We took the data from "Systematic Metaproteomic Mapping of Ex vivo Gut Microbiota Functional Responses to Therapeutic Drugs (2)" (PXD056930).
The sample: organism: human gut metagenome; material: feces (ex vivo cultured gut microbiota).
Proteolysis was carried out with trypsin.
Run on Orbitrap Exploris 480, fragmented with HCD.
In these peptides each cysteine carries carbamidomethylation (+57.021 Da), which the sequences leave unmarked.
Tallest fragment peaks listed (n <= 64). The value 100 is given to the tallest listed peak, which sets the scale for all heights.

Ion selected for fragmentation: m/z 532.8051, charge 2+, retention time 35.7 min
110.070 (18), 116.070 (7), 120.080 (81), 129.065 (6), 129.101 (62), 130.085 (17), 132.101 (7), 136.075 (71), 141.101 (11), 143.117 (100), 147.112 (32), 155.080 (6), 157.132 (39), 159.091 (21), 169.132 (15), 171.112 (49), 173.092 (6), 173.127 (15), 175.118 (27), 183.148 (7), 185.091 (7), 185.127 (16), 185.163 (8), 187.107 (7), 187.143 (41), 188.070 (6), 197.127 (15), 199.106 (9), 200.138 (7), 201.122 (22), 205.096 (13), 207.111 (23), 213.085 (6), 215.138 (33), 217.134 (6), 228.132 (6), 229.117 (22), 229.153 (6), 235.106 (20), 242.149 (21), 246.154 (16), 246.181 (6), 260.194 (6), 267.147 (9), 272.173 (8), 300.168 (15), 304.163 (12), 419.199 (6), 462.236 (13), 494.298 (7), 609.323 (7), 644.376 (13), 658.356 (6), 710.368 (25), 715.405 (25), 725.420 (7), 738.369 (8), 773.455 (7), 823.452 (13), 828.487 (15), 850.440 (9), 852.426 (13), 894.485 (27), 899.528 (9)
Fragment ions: y1 (147.112); y2 (246.181); y4 (494.298); y5 (609.323); y6 (710.368); y7 (823.452); y8 (894.485); b2 (171.112); b3 (242.149); y1-H2O (129.101); y1-NH3 (130.085); y2-NH3 (229.153); a2 (143.117); imm F (120.080)
Shortlist:
- GIALTDTFVK (confident, 99%)
Mods: none
Error: +4.0 ppm
Share of listed intensity explained: 39%
Bond coverage: 7 of 9
Measured neutral mass: 1063.596 Da
Order not fixed by the main ion series: G1-I2, T7-F8